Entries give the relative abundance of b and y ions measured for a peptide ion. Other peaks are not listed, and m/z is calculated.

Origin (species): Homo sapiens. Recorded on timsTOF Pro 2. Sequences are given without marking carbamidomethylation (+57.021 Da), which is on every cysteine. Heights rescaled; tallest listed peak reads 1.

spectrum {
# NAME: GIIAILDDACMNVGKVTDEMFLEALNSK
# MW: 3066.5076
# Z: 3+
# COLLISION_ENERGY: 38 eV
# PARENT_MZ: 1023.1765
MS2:
348.188; 0.536 "y3"
355.234; 0.577 "b4"
461.272; 0.103 "y4"
468.318; 0.670 "b5"
581.402; 0.113 "b6"
661.352; 0.773 "y6"
774.436; 0.742 "y7"
841.427; 1.000 "y15++"
921.504; 0.402 "y8"
1173.564; 0.598 "b11"
1204.089; 0.113 "b22++"
1244.064; 0.113 "y22++"
1357.148; 0.134 "y24++"
1360.671; 0.103 "b25++"
1392.666; 0.217 "y25++"
1397.662; 0.124 "y12"
1496.730; 0.175 "y13"
}

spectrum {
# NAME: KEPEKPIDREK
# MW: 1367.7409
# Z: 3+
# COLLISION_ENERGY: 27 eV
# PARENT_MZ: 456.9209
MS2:
355.198; 0.200 "b3"
379.214; 0.817 "y6++"
432.257; 0.383 "y3"
443.261; 0.400 "y7++"
484.240; 1.000 "b4"
507.783; 0.250 "y8++"
547.283; 0.517 "y4"
547.304; 0.183 "b9++"
556.309; 0.833 "y9++"
611.825; 0.683 "b10++"
612.335; 0.167 "b5"
620.830; 0.783 "y10++"
660.367; 0.167 "y5"
757.420; 0.900 "y6"
}

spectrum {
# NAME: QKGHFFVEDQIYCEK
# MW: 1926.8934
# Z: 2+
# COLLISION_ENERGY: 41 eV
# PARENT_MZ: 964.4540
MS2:
436.186; 0.357 "y3"
451.241; 0.414 "b4"
598.310; 0.771 "b5"
599.249; 1.000 "y4"
745.378; 0.771 "b6"
840.392; 0.171 "y6"
955.419; 0.743 "y7"
973.489; 0.872 "b8"
1084.462; 0.343 "y8"
1088.516; 0.357 "b9"
1330.598; 0.386 "y10"
1614.726; 0.143 "y12"
1671.747; 0.300 "y13"
}

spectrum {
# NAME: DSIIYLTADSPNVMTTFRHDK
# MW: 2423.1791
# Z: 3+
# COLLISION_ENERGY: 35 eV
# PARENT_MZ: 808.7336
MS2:
316.150; 0.648 "b3"
399.199; 0.360 "y3"
429.234; 0.703 "b4"
518.256; 0.532 "y8++"
555.300; 0.450 "y4"
592.298; 0.406 "b5"
673.338; 0.441 "y11++"
716.854; 0.414 "y12++"
803.416; 0.099 "y6"
809.886; 0.261 "y14++"
860.410; 0.396 "y15++"
916.952; 0.090 "y16++"
998.483; 1.000 "y17++"
1055.025; 0.090 "y18++"
1345.668; 0.099 "y11"
}

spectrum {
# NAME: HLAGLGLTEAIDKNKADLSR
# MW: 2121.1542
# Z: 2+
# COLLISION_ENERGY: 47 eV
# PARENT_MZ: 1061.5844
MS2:
251.150; 0.643 "b2"
375.235; 0.943 "y3"
492.293; 1.000 "b5"
549.314; 0.143 "b6"
662.398; 0.586 "b7"
803.437; 0.286 "y7"
892.489; 0.143 "b9"
931.532; 0.157 "y8"
1046.559; 0.157 "y9"
1076.610; 0.143 "b11"
1191.637; 0.471 "b12"
1230.680; 0.586 "y11"
1573.854; 0.186 "y14"
}

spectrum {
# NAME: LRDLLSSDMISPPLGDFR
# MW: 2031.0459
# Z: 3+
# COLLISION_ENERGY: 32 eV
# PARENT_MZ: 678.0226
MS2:
322.187; 0.440 "y2"
352.690; 0.428 "y6++"
401.216; 0.786 "y7++"
444.732; 0.726 "y8++"
450.743; 0.631 "b8++"
494.236; 0.405 "y4"
516.263; 0.381 "b9++"
607.320; 0.131 "y5"
616.321; 0.869 "b11++"
664.848; 0.524 "b12++"
698.420; 0.571 "b6"
704.373; 1.000 "y6"
801.425; 0.607 "y7"
888.457; 0.286 "y8"
900.479; 0.238 "b8"
1001.541; 0.798 "y9"
1031.519; 0.762 "b9"
1144.603; 0.190 "b10"
1231.635; 0.131 "b11"
}

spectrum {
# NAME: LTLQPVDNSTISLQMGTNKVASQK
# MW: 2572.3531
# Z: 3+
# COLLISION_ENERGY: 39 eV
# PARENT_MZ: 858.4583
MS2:
215.139; 0.149 "b2"
362.203; 0.253 "y3"
456.282; 0.506 "b4"
532.282; 0.149 "y10++"
532.309; 0.078 "y5"
660.404; 0.071 "y6"
696.369; 0.247 "y13++"
774.447; 0.065 "y7"
803.435; 0.428 "y15++"
903.973; 0.364 "y17++"
932.516; 0.071 "y9"
961.486; 0.182 "y18++"
1011.020; 0.162 "y19++"
1059.547; 1.000 "y20++"
1063.556; 0.208 "y10"
1123.576; 0.552 "y21++"
1182.636; 0.084 "b11"
1191.615; 0.065 "y11"
1304.699; 0.234 "y12"
1391.731; 0.136 "y13"
1605.863; 0.273 "y15"
}

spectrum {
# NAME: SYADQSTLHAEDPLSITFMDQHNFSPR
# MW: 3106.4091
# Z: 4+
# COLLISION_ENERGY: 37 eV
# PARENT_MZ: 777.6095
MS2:
251.103; 0.879 "b2"
379.191; 1.000 "y6++"
506.272; 0.879 "y4"
566.254; 0.167 "y9++"
639.788; 0.439 "y10++"
757.374; 0.697 "y6"
790.370; 0.712 "y13++"
1052.991; 0.833 "y18++"
1054.486; 0.727 "b19++"
1074.485; 0.167 "b10"
1131.500; 0.167 "y9"
1203.528; 0.333 "b11"
1278.568; 0.530 "y10"
}